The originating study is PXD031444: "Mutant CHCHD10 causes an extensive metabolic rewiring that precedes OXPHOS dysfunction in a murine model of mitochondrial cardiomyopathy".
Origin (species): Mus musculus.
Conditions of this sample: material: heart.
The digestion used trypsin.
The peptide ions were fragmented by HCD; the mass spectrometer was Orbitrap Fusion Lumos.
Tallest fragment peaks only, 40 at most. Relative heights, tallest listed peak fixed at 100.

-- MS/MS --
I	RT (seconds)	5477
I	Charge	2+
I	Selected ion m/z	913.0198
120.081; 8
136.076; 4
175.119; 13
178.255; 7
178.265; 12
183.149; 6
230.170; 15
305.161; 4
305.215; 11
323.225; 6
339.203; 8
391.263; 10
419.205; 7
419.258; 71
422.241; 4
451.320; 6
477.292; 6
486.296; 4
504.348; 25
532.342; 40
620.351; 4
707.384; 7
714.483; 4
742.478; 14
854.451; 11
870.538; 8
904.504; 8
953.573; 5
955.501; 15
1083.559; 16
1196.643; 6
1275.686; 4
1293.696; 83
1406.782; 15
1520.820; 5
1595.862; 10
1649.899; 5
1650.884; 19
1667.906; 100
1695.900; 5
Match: [TMTpro]-NLPIQTFSALNFR
Est. probability: 0.99
Mods: a TMTpro tag on the N-terminus | Chemical formula: C78[13C]7H134N20[15N]2O22 | Calculated monoisotopic mass: 1824.0219 Da | Mass error: +1.7 ppm | Intensity explained: 65% | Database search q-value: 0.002 | From protein: Desmin (Des, P31001) | Position in protein: 416-428 | Organism: Mus musculus | Measured neutral mass: 1824.025 Da | Specificity: one end was not made by the enzyme
Peak annotations: [(120.08, "immonium F"), (175.12, "y1"), (305.16, "y2-NH3"), (305.22, "whole tag"), (339.20, "internal-PIQ"), (391.26, "a1"), (419.21, "y3-NH3"), (419.26, "b1"), (504.35, "a2"), (532.34, "b2"), (620.35, "y5"), (707.38, "y6"), (714.48, "a4"), (742.48, "b4"), (854.45, "y7"), (870.54, "b5"), (904.50, "parent-NH3++"), (953.57, "b6-H2O"), (955.50, "y8"), (1083.56, "y9"), (1196.64, "y10"), (1275.69, "y11-H2O"), (1293.70, "y11"), (1406.78, "y12")]